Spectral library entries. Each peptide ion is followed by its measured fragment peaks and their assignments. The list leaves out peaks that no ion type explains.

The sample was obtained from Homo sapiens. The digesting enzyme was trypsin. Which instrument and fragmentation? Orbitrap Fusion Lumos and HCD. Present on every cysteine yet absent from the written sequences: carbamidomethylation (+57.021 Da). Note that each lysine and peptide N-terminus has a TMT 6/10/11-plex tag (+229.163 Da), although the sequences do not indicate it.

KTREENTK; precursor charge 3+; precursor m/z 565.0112
m/z 230.170: 22.8 cleaved tag
m/z 294.217: 2.0 b1²⁺
m/z 376.276: 6.6 y1
m/z 422.791: 3.7 b3²⁺
m/z 477.322: 3.0 y2
m/z 487.312: 4.8 b4²⁺
m/z 551.835: 8.7 b5²⁺
m/z 559.010: 8.2 parent-H2O³⁺
m/z 559.337: 100.0 parent-NH3³⁺
m/z 591.367: 5.8 y3
m/z 608.856: 2.5 b6²⁺
m/z 659.374: 2.2 b7²⁺
m/z 720.410: 3.7 y4
m/z 831.445: 2.0 y5-H2O
m/z 849.453: 4.7 y5
Est. probability: 99%

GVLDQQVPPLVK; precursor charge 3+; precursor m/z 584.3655
m/z 229.118: 8.4 internal LD
m/z 230.170: 71.4 cleaved tag
m/z 244.094: 13.0 internal DQ
m/z 343.245: 36.6 y4²⁺
m/z 376.276: 75.6 y1
m/z 386.260: 36.3 b2
m/z 391.771: 92.3 y5²⁺
m/z 475.344: 38.7 y2
m/z 499.344: 44.5 b3
m/z 588.429: 24.1 y3
m/z 614.373: 73.6 b4
m/z 685.481: 50.1 y4
m/z 714.437: 8.1 a5
m/z 742.428: 36.5 b5
m/z 782.534: 100.0 y5
m/z 842.494: 18.7 a6
m/z 870.488: 78.8 b6
m/z 941.563: 9.7 a7
m/z 969.559: 25.3 b7
Est. probability: 99%